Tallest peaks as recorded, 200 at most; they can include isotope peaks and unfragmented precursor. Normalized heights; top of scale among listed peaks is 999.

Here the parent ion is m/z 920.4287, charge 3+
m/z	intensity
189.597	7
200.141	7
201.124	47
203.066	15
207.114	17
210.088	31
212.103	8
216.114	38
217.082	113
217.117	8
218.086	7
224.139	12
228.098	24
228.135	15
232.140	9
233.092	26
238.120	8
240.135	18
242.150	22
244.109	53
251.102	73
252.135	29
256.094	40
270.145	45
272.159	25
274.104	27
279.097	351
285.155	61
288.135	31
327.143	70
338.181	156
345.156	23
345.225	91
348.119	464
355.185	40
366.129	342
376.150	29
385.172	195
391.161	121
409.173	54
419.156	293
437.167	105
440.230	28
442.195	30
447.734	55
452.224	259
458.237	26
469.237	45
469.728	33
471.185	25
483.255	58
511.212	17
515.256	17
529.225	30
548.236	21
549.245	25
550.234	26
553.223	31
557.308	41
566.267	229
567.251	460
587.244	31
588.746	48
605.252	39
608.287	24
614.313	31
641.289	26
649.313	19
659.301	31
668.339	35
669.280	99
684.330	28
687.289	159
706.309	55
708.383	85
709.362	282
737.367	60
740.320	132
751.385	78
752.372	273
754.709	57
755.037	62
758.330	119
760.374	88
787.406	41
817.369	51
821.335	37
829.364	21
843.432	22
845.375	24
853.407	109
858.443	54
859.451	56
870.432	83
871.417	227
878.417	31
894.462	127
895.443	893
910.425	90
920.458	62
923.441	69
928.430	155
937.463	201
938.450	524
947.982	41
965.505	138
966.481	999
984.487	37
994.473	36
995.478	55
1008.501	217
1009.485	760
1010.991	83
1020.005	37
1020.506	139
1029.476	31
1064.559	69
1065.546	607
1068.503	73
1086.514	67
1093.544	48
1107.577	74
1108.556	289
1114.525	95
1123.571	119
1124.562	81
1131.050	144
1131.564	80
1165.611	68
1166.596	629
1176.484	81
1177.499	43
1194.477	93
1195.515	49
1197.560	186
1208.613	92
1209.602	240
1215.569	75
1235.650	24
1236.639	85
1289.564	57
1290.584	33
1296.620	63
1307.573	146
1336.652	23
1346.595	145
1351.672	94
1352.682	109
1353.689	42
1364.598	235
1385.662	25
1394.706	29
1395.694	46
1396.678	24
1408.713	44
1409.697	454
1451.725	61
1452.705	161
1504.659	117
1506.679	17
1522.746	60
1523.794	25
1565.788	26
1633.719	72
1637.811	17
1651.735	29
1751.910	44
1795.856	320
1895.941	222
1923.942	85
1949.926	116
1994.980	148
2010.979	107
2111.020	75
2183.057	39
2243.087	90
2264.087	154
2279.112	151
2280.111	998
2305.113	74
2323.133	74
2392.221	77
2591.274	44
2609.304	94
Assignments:
ion	m/z
y2	338.181
y3	452.224
y4	566.267
y5	752.372
y6	938.450
y6++	469.728
y7	1009.485
y8	1108.556
y9	1209.602
y10	1395.694
y11	1452.705
y12	1565.788
y21	2323.133
y22++	1197.560
b2	279.097
b3	366.129
b4	437.167
b6	605.252
b7	706.309
b8	821.335
b13	1194.477
b14	1307.573
b15	1364.598
b17	1651.735
y4-NH3	549.245
y21-H2O	2305.113
b3-H2O	348.119
b4-H2O	419.156
b6-H2O	587.244
b13-H2O	1176.484
b14-H2O	1289.564
b15-H2O	1346.595
b17-H2O	1633.719
a2	251.102
a4	409.173
int. APA	240.135
int. ALG	242.150
int. PAT-H2O	252.135
int. DSA-H2O	256.094
int. PAT	270.145
int. TVA	272.159
int. DSA	274.104
int. GWT-H2O	327.143
int. GWT	345.156
int. PATD	385.172
int. PATDG	442.195
int. LGWT	458.237
int. PATDGS	529.225
Candidates, best first: {"YDSAPATDGSGTALGWTVAWK(+58.01)NNYR": "75%"}
Neutral mass: 2758.264 Da

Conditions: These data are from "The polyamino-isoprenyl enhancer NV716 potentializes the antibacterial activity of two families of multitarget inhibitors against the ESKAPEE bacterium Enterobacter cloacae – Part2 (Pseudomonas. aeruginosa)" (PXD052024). Source species: Pseudomonas aeruginosa BWHPSA046. The sample: strain: PAO1; material: total cell lysate; extract: streptavidin enrichment of desthiobiotin-clicked proteins. The digest was prepared with trypsin. Spectra from Q Exactive Plus. Charge deconvolution was applied to those fragments whose charge was readable.